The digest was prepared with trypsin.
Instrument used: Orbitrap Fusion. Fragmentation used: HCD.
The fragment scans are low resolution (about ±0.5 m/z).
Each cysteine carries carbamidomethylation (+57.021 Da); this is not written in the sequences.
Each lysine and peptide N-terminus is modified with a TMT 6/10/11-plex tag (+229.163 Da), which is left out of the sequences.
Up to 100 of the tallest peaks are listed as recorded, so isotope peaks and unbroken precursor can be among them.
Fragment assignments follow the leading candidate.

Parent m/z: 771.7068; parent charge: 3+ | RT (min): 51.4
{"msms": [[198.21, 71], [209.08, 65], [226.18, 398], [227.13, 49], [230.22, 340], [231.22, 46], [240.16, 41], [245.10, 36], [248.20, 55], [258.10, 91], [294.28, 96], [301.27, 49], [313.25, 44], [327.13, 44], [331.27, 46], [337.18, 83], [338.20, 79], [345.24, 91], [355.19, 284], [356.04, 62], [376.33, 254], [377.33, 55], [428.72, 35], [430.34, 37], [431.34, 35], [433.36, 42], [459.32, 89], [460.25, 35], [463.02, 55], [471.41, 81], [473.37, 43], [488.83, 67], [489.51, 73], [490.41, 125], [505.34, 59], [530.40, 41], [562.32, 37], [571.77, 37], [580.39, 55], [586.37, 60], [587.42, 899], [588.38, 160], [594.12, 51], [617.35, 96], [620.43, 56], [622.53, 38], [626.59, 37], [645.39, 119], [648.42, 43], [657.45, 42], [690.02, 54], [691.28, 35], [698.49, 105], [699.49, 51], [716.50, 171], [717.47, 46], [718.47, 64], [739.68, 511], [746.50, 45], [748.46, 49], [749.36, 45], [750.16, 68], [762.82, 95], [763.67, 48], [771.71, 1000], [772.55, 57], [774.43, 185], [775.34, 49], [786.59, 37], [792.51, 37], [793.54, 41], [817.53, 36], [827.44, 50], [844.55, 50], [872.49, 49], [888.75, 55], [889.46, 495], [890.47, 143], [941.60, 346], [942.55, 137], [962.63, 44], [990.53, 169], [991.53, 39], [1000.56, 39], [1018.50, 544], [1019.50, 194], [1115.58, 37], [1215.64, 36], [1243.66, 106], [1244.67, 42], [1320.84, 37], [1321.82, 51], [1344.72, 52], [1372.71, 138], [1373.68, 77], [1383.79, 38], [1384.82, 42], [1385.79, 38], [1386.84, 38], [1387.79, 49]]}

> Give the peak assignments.
230.22 (b2(2+)), 294.28 (y3(2+)), 345.24 (b1), 376.33 (y1), 377.33 (y1 13C), 459.32 (b2), 460.25 (b2 13C), 471.41 (y6(2+)), 473.37 (y2-NH3), 490.41 (y2), 587.42 (y3), 588.38 (y3 13C), 617.35 (a3), 645.39 (b3), 648.42 (y9(2+)), 698.49 (y4-H2O), 716.50 (y4), 717.47 (y4 13C), 774.43 (b4), 775.34 (b4 13C), 844.55 (y5), 889.46 (b5), 890.47 (b5 13C), 941.60 (y6), 942.55 (y6 13C), 990.53 (a6), 1000.56 (b6-H2O), 1018.50 (b6), 1019.50 (b6 13C), 1115.58 (b7), 1243.66 (b8), 1244.67 (b8 13C), 1372.71 (b9), 1373.68 (b9 13C)

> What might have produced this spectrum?
* DNWEDEPQEPQEPNK | 0.99

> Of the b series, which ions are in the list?
b1, b2, b3, b4, b5, b6, b7, b8 and b9.

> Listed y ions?
y1, y2, y3, y4, y5, y6 and y9.

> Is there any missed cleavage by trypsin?
No.

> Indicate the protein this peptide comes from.
WD repeat-containing protein 74 (WDR74, Q6RFH5), residues 323 to 337.